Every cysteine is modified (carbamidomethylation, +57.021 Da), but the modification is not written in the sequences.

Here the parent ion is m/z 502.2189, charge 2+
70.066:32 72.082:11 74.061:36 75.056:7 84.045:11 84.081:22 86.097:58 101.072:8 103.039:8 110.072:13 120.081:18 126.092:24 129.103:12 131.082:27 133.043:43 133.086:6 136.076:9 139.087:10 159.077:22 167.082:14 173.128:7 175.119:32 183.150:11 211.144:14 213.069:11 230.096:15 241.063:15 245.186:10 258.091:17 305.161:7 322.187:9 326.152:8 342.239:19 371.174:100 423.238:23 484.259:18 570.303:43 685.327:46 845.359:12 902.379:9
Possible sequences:
1. TGCDFTFR	firm
Molecular formula: C43H62N12O14S
Calculated monoisotopic mass: 1002.4229 Da
Explained intensity: 40%
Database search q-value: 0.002
Measured neutral mass: 1002.423 Da
Interpreted peaks:
mz,ion
74.061,a1
120.081,F immonium
131.082,a2
133.043,C(cam) immonium
159.077,b2
175.119,y1
305.161,y2-NH3
322.187,y2
423.238,y3
570.303,y4
685.327,y5
845.359,y6
902.379,y7

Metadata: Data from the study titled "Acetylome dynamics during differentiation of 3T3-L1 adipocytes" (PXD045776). The sample is from Mus musculus. Conditions of this sample: strain: 3T3-L1; material: differentiating adipocyte cells; extract: acetyl-lysine peptide immunoaffinity enrichment. The digestion used trypsin. The spectra were recorded on Q Exactive HF.